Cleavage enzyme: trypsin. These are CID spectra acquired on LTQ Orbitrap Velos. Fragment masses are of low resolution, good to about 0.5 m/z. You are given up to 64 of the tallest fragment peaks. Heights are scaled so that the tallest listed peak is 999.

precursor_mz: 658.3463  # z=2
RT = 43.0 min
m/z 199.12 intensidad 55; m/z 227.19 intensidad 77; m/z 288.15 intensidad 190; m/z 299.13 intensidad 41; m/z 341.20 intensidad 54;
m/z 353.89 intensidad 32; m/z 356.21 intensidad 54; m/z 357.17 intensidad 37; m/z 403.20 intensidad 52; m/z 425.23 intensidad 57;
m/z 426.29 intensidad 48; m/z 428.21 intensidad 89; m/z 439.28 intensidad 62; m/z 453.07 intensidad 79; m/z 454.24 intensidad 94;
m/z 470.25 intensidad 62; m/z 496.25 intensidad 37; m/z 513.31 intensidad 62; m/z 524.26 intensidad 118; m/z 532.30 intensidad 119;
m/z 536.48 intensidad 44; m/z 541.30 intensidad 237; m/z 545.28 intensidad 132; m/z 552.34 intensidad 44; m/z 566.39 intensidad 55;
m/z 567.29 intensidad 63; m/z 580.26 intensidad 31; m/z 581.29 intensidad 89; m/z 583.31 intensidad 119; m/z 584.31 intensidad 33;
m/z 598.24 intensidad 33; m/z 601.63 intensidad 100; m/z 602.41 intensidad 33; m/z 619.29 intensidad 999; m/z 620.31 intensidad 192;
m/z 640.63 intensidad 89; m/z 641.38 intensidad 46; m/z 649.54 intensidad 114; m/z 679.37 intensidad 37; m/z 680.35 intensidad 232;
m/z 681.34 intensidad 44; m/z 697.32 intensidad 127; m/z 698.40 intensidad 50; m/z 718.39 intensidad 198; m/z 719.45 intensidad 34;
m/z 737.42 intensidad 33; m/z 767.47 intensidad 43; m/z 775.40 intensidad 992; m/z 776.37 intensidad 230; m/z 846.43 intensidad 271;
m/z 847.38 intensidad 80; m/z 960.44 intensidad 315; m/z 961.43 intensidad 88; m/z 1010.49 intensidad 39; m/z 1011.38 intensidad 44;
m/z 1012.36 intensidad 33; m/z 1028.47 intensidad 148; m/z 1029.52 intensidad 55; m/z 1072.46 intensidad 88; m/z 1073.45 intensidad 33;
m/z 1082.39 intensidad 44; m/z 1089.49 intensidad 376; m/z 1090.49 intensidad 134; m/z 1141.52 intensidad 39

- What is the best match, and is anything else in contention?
  #1 ILENAGVSEDIR	99%

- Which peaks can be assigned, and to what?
  y5 (619.29) | y7 (775.40) | y10 (1089.49) | y9 (960.44) | y8 (846.43) | b5 (541.30) | b7-17 (680.35) | y7 13C (776.37) | y6 (718.39) | y5 13C (620.31) | y2 (288.15) | b10 (1028.47) | y10 13C (1090.49) | y10^2 (545.28) | b7 (697.32) | y4 (532.30) | b5-17 (524.26) | parent-18^2 (649.54) | b6-17 (581.29) | y10-17 (1072.46) | y9 13C (961.43) | y8 13C (847.38) | b2 (227.19) | b4 (470.25) | a5 (513.31) | b10 13C (1029.52) | a2 (199.12) | b3 (356.21) | y3 (403.20) | b7 13C (698.40) | b10-17 (1011.38) | b7-17 13C (681.34) | b8-17 (767.47) | b10-18 (1010.49) | b11 (1141.52) | b7-18 (679.37) | y6 13C (719.45) | b10-17 13C (1012.36) | y10-17 13C (1073.45) | b6 (598.24) | b6-18 (580.26)

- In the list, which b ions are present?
  b2, b3, b4, b5, b6, b7, b10 and b11.

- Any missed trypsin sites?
  None.

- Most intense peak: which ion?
  m/z 619.29 is labelled y5, which refers to the last 5 residues (SEDIR), charge 1+.

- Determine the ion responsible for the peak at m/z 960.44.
  m/z 960.44 corresponds to y9, i.e. the last 9 residues (NAGVSEDIR), charge 1+.